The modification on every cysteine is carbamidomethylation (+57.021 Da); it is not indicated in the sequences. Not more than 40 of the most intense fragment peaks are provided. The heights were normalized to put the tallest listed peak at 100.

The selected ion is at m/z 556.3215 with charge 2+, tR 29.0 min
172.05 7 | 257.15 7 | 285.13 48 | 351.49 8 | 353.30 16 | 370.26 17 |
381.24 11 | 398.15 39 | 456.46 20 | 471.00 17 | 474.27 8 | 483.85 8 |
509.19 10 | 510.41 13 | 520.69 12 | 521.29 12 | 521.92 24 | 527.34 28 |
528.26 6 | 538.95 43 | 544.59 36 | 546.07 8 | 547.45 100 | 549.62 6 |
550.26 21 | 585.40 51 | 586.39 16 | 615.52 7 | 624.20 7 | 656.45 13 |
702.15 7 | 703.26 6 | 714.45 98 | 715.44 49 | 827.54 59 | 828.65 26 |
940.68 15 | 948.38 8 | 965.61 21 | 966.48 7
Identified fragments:
- y4, 456.46
- y5, 585.40
- y6, 714.45
- y7, 827.54
- y8, 940.68
- y8²⁺, 471.00
- b2, 172.05
- b3, 285.13
- b4, 398.15
- b5, 527.34
- b6, 656.45
- b9, 965.61
- b4-NH3, 381.24
- a3, 257.15
- a4, 370.26
- precursor-H2O²⁺, 547.45
- b5 13C, 528.26
- y5 13C, 586.39
- y6 13C, 715.44
- y7 13C, 828.65
- b9 13C, 966.48
Peptide candidates:
1. GNLLEEPVLK (confidence 0.99)
Molecular formula: C50H86N12O16; Backbone bonds with an ion: 6 of 9; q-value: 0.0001; Order taken from the database: G1-N2, P7-L9

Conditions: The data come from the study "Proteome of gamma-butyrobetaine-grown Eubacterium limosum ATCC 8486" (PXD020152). The biological source of the sample is Eubacterium limosum. Sample details: strain: ATCC 8486; genome: CP019962.1; material: cells; treatment: gamma-butyrobetaine as growth substrate; dose: 50 mM; medium: defined anaerobic low salt medium. Digestion protease: trypsin. MS/MS acquired on Orbitrap Fusion. Fragment tolerance: 0.5 m/z.